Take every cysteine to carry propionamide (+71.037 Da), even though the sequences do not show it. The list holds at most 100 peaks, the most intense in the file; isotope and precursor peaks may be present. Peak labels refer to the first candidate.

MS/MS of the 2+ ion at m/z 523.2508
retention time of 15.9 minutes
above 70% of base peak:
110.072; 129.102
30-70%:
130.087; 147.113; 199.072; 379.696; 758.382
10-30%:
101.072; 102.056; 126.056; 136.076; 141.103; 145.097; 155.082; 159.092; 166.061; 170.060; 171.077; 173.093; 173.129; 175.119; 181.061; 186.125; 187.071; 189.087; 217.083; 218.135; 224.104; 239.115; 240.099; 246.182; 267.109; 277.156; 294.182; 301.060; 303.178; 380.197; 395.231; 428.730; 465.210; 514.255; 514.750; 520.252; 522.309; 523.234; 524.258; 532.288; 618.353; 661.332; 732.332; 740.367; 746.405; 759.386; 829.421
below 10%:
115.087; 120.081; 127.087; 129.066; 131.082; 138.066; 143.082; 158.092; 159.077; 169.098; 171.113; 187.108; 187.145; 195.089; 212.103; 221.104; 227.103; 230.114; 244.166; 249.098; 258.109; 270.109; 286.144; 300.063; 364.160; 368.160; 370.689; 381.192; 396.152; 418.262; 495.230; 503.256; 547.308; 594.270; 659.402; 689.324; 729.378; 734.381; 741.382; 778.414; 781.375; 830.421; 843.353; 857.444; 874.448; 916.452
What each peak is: 147.113 [y1 +K]; 294.182 [y2 +F]; 395.231 [y3 +T]; 532.288 [y4 +H]; 661.332 [y5 +E]; 758.382 [y6 +P]; 379.696 [y6++]; 829.421 [y7 +A]; 916.452 [y8 +S]; 217.083 [b2 +ES]; 129.102 [y1-H2O]; 130.087 [y1-NH3]; 277.156 [y2-NH3]; 740.367 [y6-H2O]; 370.689 [y6-H2O++]; 199.072 [b2-H2O]; 270.109 [b3-H2O]; 102.056 [a1]; 189.087 [a2]; 131.082 [int SA-CO]; 141.103 [int AP-CO]; 159.077 [int SA]; 169.098 [int AP]; 221.104 [int HT-H2O]; 227.103 [int PE]; 239.115 [int HT]; 249.098 [int EH-H2O]; 267.109 [int EH]; 364.160 [int PEH]; 465.210 [int PEHT]; 110.072 [immonium H]; 120.081 [immonium F]; 380.197 [y6++ M+1]; 759.386 [y6 M+1]; 830.421 [y7 M+1]
Putative peptide: ESAPEHTFK
How sure: 0.99
Mods: none
Monoisotopic mass: 1044.4876 Da
Mass error: -0.6 ppm
Intensity explained: 53%
Cleavages seen: 8 of 8
Residues whose order the peaks leave open: none

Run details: Protease used: trypsin. Instrument = Q Exactive.